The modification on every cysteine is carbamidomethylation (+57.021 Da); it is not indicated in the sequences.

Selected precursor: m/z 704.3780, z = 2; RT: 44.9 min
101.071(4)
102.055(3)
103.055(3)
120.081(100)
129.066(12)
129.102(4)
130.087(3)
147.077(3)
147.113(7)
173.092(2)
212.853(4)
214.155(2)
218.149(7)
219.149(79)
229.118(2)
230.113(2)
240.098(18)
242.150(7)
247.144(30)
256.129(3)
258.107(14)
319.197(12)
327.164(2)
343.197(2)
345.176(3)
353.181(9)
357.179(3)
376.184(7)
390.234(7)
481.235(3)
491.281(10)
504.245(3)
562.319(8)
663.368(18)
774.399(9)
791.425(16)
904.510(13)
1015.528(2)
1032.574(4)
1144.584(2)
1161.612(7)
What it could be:
* FVEQLQTATATAK - 99%
Calculated monoisotopic mass: 1406.7405 Da
Share of listed intensity explained: 91%
Backbone bonds with an ion: 11 of 12
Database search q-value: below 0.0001
Neutral mass: 1406.741 Da
Annotated peaks:
101.071  immonium Q
102.055  immonium E
120.081  immonium F
129.102  y1-H2O
130.087  y1-NH3
147.113  y1
173.092  int(TA)
214.155  int(QL-CO)
218.149  y2
219.149  a2
229.118  int(VE)
230.113  int(QT)
240.098  int(EQ-H2O)
242.150  int(QL)
247.144  b2
258.107  int(EQ)
319.197  y3
343.197  int(LQT)
345.176  int(TATA)
357.179  int(VEQ)
376.184  b3
390.234  y4
491.281  y5
504.245  b4
562.319  y6
663.368  y7
774.399  y8-NH3
791.425  y8
904.510  y9
1032.574  y10
1144.584  y11-NH3
1161.612  y11

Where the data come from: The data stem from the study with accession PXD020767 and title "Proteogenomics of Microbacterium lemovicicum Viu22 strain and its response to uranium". The sample was sourced from Microbacterium sp. LEw-1055. The protease here was trypsin. Spectra were acquired on Q Exactive HF.